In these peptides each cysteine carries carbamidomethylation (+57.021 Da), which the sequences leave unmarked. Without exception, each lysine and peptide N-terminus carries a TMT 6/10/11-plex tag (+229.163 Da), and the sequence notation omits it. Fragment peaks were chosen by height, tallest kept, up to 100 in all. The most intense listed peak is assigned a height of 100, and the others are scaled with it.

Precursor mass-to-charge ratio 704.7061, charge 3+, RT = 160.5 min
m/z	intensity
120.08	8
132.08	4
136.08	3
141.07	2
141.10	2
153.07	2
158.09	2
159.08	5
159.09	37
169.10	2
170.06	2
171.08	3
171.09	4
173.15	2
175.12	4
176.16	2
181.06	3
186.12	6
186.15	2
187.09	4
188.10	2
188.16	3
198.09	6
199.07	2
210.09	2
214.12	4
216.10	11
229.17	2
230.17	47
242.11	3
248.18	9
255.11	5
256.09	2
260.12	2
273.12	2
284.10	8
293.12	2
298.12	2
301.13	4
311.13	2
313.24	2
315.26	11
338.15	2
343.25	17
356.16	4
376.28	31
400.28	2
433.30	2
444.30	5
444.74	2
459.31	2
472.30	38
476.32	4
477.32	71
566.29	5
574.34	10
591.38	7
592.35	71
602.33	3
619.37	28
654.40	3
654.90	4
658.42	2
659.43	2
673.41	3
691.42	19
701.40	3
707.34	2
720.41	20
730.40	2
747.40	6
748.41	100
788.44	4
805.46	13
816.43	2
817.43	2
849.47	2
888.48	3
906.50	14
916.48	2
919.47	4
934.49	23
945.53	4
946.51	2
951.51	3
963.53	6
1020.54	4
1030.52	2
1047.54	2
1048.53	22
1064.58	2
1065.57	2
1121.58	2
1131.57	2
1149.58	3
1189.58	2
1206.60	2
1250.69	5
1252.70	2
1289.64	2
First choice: IEFEWNTGTNVDTK - 99%
Formula: C89[13C]8H148N20[15N]2O30
Calculated mass: 2111.0941 Da
Matched intensity: 83%
Bonds covered: 13 of 13
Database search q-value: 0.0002
Residues the ladder does not order: none
Labelled peaks: 376.28 [y1+] | 477.32 [y2+] | 592.35 [y3+] | 691.42 [y4+] | 805.46 [y5+] | 963.53 [y7+] | 1064.58 [y8+] | 343.25 [b1+] | 472.30 [b2+] | 619.37 [b3+] | 748.41 [b4+] | 934.49 [b5+] | 1048.53 [b6+] | 1149.58 [b7+] | 1206.60 [b8+] | 459.31 [y2-H2O+] | 574.34 [y3-H2O+] | 673.41 [y4-H2O+] | 788.44 [y5-NH3+] | 945.53 [y7-H2O+] | 946.51 [y7-NH3+] | 730.40 [b4-H2O+] | 916.48 [b5-H2O+] | 1030.52 [b6-H2O+] | 1131.57 [b7-H2O+] | 1189.58 [b8-NH3+] | 1289.64 [b9-H2O+] | 315.26 [a1+] | 444.30 [a2+] | 591.38 [a3+] | 720.41 [a4+] | 906.50 [a5+] | 1020.54 [a6+] | 1121.58 [a7+] | 141.07 [internal TG-H2O] | 159.08 [internal TG] | 186.12 [internal NV-CO] | 188.10 [internal NT-CO] | 198.09 [internal NT-H2O] | 214.12 [internal NV] | 216.10 [internal NT] | 242.11 [internal TGT-H2O] | 255.11 [internal NTG-H2O] | 260.12 [internal TGT] | 273.12 [internal NTG] | 301.13 [internal WN] | 120.08 [immonium F] | 159.09 [immonium W] | 230.17 [intact tag] | 1065.57 [y8+ 13C]

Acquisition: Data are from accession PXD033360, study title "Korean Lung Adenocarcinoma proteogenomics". Taxonomy: Homo sapiens. Recorded for this sample: material: lung tissue; clinical group: never-smoker lung adenocarcinoma without EGFR or ALK alteration; extract: tryptic peptides, high-pH reversed-phase fraction, global proteome; fraction: 17. Proteolytic enzyme: trypsin. The measurements used Q Exactive as the mass spectrometer and HCD for fragmentation.